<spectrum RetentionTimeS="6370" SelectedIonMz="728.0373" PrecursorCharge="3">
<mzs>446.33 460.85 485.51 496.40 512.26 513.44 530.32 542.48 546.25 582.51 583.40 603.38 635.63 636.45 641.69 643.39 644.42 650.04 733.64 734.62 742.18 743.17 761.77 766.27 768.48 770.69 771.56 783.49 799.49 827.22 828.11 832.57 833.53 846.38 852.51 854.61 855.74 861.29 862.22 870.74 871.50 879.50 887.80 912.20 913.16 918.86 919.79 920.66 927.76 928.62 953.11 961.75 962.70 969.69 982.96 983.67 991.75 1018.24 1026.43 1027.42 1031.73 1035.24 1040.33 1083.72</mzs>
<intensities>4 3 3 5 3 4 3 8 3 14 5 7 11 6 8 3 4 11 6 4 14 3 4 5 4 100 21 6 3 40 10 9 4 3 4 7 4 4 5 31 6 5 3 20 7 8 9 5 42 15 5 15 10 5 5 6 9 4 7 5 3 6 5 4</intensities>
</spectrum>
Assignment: LSQNSLGVNWGGHGISEAISR
ID confidence: 0.99
Chemical formula: C93H148N30O31 | Theoretical neutral mass: 2181.0927 Da | Precursor mass error: -1.2 ppm | Bond coverage: 12 of 20 | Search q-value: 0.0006 | From protein: SigmaB regulation protein RsbU (B9G79_15580, A0A1Z3NBN1) | Taxon: Bdellovibrio bacteriovorus | Order not fixed by the main ion series: L1-S2, G12-H13, G14-E17, A18-R21
Annotation:
  446.33 y4
  530.32 b5
  542.48 y11++
  635.63 y12++
  643.39 b6
  742.18 y14++
  770.69 y15++
  799.49 b8
  827.22 y16++
  832.57 y8
  833.53 y8 M+1
  870.74 y17++
  927.76 y18++
  991.75 y19++
  1026.43 y10
  1027.42 y10 M+1

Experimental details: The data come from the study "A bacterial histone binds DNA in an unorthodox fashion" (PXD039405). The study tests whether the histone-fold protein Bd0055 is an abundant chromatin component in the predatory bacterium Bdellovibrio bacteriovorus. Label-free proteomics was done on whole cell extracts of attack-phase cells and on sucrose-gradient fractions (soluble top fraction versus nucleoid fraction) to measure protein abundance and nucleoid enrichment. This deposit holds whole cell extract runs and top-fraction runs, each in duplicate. Recorded for this sample: organism: Bdellovibrio bacteriovorus; material: cells; extract: sucrose gradient top fraction (soluble cytosolic proteins); method: LTQ Orbitrap Velos, CID, 120 min stepped gradient. Protease for the digest: trypsin. Fragmentation used: CID. Fragment m/z values are accurate only to about 0.5.